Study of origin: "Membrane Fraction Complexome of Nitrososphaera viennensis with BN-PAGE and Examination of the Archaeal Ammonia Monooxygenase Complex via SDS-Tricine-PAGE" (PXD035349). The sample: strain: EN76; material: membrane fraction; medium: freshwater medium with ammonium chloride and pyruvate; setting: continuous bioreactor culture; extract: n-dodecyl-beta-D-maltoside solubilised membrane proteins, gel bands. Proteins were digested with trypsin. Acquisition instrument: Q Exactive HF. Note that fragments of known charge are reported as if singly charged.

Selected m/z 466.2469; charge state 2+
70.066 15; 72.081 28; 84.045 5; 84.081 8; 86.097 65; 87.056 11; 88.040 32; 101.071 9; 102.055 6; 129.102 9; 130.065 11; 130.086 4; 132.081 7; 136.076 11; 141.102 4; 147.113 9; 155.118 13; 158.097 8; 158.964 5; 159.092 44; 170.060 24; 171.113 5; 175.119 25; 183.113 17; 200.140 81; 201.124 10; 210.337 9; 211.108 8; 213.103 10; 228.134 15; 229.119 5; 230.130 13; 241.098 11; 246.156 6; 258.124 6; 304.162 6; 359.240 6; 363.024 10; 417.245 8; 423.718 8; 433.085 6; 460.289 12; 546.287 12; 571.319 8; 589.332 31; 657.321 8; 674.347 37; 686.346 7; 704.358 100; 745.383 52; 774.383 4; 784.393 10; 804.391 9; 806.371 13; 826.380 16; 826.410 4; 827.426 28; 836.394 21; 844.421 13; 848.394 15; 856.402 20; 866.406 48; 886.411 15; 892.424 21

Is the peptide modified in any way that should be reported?
None.

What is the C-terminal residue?
It is arginine (R).

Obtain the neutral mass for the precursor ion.
(m/z − 1.00728) × 2 = 930.479 Da.

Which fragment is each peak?
175.12 (y1 +R), 246.16 (y2 +A), 359.24 (y3 +L), 460.29 (y4 +T), 589.33 (y5 +E), 704.36 (y6 +D), 228.13 (b2 +NL), 571.32 (y5-H2O), 211.11 (b2-NH3), 87.06 (a1), 200.14 (a2), 84.05 (imm E-H2O), 86.10 (imm L/I), 88.04 (imm D), 102.06 (imm E)

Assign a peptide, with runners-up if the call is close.
NLDETLAR (prob. 99%)

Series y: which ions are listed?
y1, y2, y3, y4, y5 and y6.

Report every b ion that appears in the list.
b2.